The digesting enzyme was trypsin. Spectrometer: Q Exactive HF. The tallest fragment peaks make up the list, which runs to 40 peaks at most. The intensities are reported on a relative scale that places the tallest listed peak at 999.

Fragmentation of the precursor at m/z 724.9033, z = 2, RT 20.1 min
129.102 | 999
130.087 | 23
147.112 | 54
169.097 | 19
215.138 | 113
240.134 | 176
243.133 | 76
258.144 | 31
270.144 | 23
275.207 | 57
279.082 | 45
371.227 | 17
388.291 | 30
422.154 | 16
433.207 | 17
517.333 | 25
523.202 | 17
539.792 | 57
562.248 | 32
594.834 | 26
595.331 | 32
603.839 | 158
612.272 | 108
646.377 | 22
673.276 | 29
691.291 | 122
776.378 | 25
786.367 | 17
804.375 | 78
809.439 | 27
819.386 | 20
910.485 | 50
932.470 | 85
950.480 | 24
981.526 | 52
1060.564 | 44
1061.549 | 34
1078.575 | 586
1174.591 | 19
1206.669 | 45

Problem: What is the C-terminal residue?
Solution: K, that is, lysine.

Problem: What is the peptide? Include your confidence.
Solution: LEKPATYEEIKK 99%

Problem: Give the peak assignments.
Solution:
129.10 y1-H2O
1078.58 y9
240.13 int. EK-H2O
603.84 y10²⁺
691.29 int. PATYEE
215.14 a2
932.47 b8
243.13 b2
539.79 y9²⁺
275.21 y2
147.11 y1
981.53 y8
910.49 y7
1206.67 y10
1060.56 y9-H2O
1061.55 y9-NH3
595.33 y10-NH3²⁺
562.25 int. PATYE
258.14 int. EK
388.29 y3
809.44 y6
594.83 y10-H2O²⁺
517.33 y4
270.14 int. PAT
130.09 y1-NH3
646.38 y5
1174.59 b10
169.10 int. PA
523.20 int. TYEE
433.21 int. PATY
371.23 b3
422.15 int. YEE

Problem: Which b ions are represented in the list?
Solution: b2, b3, b8 and b10.